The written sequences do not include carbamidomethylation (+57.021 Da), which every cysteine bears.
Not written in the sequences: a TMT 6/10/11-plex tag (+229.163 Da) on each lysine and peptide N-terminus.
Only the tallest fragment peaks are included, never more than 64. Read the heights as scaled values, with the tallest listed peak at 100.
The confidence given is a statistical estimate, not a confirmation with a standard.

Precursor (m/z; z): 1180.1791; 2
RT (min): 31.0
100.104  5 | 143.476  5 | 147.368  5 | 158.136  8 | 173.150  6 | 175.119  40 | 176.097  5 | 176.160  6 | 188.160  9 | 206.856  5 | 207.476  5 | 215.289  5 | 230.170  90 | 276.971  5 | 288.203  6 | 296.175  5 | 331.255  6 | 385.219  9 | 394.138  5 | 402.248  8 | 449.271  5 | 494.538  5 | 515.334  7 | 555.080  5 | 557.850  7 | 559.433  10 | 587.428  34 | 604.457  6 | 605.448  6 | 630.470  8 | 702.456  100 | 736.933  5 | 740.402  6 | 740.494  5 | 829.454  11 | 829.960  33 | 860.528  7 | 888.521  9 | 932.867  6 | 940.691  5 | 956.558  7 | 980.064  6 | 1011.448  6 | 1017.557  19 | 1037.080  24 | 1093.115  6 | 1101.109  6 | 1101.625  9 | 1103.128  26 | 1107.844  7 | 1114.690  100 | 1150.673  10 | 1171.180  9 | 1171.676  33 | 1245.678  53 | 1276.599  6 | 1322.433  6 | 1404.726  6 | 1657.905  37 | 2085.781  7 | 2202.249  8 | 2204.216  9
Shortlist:
* KDGEEIDKNQINIR (0.99)
Mods: only the fixed ones; Formula: C93[13C]12H178N25[15N]3O32; Share of listed intensity explained: 65%; Bond coverage: 9 of 13; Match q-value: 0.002; Protein match: Myosin-binding protein C, slow-type (Mybpc1, A0A571BEN1); Protein positions: 844-857; Taxon: Mus musculus; Measured neutral mass: 2358.344 Da; Order not fixed by the main ion series: G3-E4, I6-D7, K8-Q10
Labelled peaks: y1 at 175.119, tag ion at 230.170, y2 at 288.203, y3-NH3 at 385.219, y3 at 402.248, y4 at 515.334, y7²⁺ at 557.850, a1 at 559.433, b1 at 587.428, b2 at 702.456, y6-NH3 at 740.402, y12²⁺ at 829.454, a4 at 860.528, b4 at 888.521, b5 at 1017.557, b13²⁺ at 1093.115, y7 at 1114.690, precursor-H2O²⁺ at 1171.180, precursor-NH3²⁺ at 1171.676, b7 at 1245.678, y12 at 1657.905

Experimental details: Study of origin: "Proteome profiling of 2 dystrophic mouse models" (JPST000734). This one is from Mus musculus. Sample conditions: strain: C57BL/6 background; material: tibialis anterior muscle; health: mixed: healthy and Duchenne muscular dystrophy models; time: 16 weeks of age; multiplexed genotypes: wild type, mdx, mdx52 (3 mice each); fraction: IEF fraction 70. Protein cleavage by trypsin. Acquired on Q Exactive with HCD.